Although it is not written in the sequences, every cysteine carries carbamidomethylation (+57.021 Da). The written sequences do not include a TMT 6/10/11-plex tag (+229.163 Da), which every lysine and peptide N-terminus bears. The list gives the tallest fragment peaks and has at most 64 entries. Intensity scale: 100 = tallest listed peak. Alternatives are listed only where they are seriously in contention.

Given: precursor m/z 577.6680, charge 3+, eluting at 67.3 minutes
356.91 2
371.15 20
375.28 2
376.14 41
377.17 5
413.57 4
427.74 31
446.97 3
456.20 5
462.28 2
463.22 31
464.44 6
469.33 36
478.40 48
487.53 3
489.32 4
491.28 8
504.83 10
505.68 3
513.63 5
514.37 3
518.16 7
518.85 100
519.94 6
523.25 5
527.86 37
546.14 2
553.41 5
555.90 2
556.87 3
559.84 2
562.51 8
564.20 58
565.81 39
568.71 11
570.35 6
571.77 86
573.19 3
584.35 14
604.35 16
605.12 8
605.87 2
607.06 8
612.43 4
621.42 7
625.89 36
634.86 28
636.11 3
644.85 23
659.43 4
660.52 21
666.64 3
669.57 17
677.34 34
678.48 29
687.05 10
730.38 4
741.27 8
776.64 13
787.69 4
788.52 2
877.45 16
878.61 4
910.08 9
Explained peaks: 376.14 = y1 +K; 463.22 = y2 +S; 677.34 = y4 +LT; 877.45 = y6 +TV; 604.35 = b3 +DMQ; 741.27 = b4 +H; 371.15 = b4++; 427.74 = b5++ +L; 478.40 = b6++ +T; 527.86 = b7++ +V; 584.35 = b8++ +L; 634.86 = b9++ +T; 469.33 = b6-H2O++; 518.85 = b7-H2O++; 625.89 = b9-H2O++; 564.20 = y3 or y8++; 571.77 = precursor-H2O+++; 377.17 = y1 M+1; 878.61 = y6 M+1
Sequence: DMQHLTVLTSK
Est. probability: 99%
Elemental formula: C70[13C]8H133N17[15N]2O22S | Theoretical neutral mass: 1729.9802 Da | Mass error: +1.1 ppm | Intensity explained: 66% | Cleavages seen: 8 of 10 | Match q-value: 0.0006 | Neutral mass: 1729.982 Da

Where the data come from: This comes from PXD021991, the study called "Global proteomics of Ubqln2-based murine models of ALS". The study covers Homo sapiens and Mus musculus. Experimental condition: material: hippocampus; tmt channels: Ubqln2 knockout and wild type littermates mixed; method: TMT10-plex SPS-MS3, Orbitrap Fusion; fraction: 2. Cleavage enzyme: trypsin. Ions fragmented via CID. Expect fragment mass errors of up to 0.5 m/z.